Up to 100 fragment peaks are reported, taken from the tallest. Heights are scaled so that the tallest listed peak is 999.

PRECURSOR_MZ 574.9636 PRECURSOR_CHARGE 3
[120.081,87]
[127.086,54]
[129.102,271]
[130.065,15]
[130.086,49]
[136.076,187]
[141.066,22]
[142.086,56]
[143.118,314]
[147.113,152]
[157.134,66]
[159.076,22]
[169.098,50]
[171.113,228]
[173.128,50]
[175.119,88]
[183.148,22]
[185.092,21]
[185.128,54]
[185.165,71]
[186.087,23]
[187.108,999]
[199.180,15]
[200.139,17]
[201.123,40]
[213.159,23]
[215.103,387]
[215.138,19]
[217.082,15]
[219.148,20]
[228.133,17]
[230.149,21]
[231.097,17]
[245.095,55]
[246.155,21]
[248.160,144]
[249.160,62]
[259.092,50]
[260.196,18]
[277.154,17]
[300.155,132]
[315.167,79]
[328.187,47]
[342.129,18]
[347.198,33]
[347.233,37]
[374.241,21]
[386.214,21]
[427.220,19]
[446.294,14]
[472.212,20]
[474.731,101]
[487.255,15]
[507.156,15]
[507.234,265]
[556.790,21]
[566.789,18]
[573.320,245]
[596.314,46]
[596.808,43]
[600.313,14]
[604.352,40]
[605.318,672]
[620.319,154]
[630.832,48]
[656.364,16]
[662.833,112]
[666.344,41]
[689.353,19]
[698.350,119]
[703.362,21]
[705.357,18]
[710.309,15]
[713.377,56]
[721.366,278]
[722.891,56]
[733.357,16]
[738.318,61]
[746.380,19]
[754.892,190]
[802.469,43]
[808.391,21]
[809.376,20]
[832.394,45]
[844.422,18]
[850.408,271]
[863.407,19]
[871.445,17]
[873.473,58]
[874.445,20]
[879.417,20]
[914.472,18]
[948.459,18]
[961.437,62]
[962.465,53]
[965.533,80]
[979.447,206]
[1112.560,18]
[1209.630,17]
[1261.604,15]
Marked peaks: 147.11: y1 +K | 248.16: y2 +T | 347.23: y3 +V | 446.29: y4 +V | 802.47: y7 +NNK | 965.53: y8 +Y | 556.79: y9(2+) +M(+15.99) | 1209.63: y10 +P | 605.32: y10(2+) | 662.83: y11(2+) +D | 698.35: y12(2+) +A | 754.89: y13(2+) +L | 215.10: b2 +DV | 328.19: b3 +L | 129.10: y1-H2O | 130.09: y1-NH3 | 230.15: y2-H2O | 215.14: y4-NH3(2+) | 573.32: y10-CH4SO(2+) | 596.31: y10-H2O(2+) | 596.81: y10-NH3(2+) | 630.83: y11-CH4SO(2+) | 722.89: y13-CH4SO(2+) | 746.38: y13-NH3(2+) | 187.11: a2 | 157.13: int. LA-CO | 173.13: int. VT-CO | 185.13: int. LA | 185.17: int. VL-CO | 201.12: int. VT | 213.16: int. VL | 245.10: int. PM(+15.99) | 300.16: int. LAD | 136.08: immonium Y
Best hit: DVLADPM(+15.99)YNNKVVTK
Chance of being right: 0.99
Not ruled out: -
Theoretical neutral mass: 1721.8658 Da
Precursor mass error: +1.8 ppm
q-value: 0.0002
Observed mass: 1721.869 Da
Residues whose order the peaks leave open: D1-V2, N9-K11

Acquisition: Cleaved with trypsin.